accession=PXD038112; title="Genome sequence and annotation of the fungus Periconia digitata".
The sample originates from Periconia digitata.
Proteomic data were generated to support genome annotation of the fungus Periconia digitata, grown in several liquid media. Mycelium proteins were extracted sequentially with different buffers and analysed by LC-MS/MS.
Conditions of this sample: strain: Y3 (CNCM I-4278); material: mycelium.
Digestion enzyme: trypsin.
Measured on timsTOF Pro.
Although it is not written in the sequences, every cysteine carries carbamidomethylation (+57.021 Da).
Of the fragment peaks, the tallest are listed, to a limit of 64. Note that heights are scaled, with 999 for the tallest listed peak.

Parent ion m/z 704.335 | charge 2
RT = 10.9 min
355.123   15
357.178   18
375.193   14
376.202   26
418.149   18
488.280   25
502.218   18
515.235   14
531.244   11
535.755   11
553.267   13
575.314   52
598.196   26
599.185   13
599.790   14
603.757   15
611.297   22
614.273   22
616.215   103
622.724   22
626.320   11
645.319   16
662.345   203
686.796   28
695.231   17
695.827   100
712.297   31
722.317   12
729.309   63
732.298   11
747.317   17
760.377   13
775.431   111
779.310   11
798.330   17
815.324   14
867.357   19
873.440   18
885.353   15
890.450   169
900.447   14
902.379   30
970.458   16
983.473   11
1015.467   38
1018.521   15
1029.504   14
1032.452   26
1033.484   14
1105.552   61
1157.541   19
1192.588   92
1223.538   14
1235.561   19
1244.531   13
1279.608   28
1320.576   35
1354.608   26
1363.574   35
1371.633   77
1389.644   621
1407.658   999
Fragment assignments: 357.18 (internal-QDL), 375.19 (y3), 488.28 (y4), 553.27 (y10^2), 575.31 (y5), 616.22 (b6-NH3), 645.32 (y6-NH3), 662.35 (y6), 695.83 (prec-NH3^2), 729.31 (b7-NH3), 775.43 (y7), 873.44 (y8-NH3), 890.45 (y8), 902.38 (b9-H2O), 1015.47 (b10-H2O), 1018.52 (y9), 1033.48 (b10), 1105.55 (y10), 1192.59 (y11), 1244.53 (b12-NH3), 1279.61 (y12)
Sequence: QSSSQDLSSINNK
Conf.: 99%
PTMs: none
Formula: C55H94N18O25
Monoisotopic mass: 1406.6638 Da
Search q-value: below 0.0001
Protein match: Gem-associated protein 5 TPR domain-containing protein (PDIGIT_LOCUS742, A0A9W4U3J6)
Organism: Periconia digitata
Observed mass: 1406.655 Da
Residues the ladder does not order: N11-K13